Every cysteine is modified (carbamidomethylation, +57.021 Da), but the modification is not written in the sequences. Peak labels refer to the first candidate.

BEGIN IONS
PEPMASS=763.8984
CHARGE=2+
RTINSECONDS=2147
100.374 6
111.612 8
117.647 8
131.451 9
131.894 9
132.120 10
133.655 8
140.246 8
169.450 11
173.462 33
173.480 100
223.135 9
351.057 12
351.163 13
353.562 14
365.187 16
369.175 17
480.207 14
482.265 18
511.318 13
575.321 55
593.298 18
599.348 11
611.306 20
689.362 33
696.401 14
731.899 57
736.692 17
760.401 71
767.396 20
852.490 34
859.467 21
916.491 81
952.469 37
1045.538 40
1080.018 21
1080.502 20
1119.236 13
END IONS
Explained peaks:
mz,ion
365.187,y3
575.321,y5
689.362,y6
760.401,y7
859.467,y8
916.491,y9
1045.538,y10
369.175,b3
482.265,b4
611.306,b5
767.396,b7
952.469,b9
696.401,y7-64
852.490,y9-64
351.163,b3-18
593.298,b5-18
731.899,prec-64^2
Matches:
- (pyro)-QKELEGVANPIM(ox)AK [secure, 99%]
Modifications: cyclisation to pyroglutamate on the N-terminus and oxidation on M12
Elemental formula: C66H111N17O22S
Monoisotopic mass: 1525.7810 Da
Bond coverage: 8 of 13
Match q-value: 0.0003
Precursor neutral mass: 1525.782 Da

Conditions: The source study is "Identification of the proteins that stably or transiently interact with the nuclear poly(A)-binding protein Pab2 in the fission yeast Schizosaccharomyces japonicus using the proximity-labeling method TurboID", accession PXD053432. The origin of the sample is Schizosaccharomyces japonicus. The sample: material: vegetative cells; genotype: Pab2-TurboID fusion; treatment: bait: Pab2-TurboID proximity labeling; extract: streptavidin enrichment of biotinylated proteins. Protease: trypsin. Tandem mass spectra were obtained on Orbitrap Fusion by means of HCD fragmentation.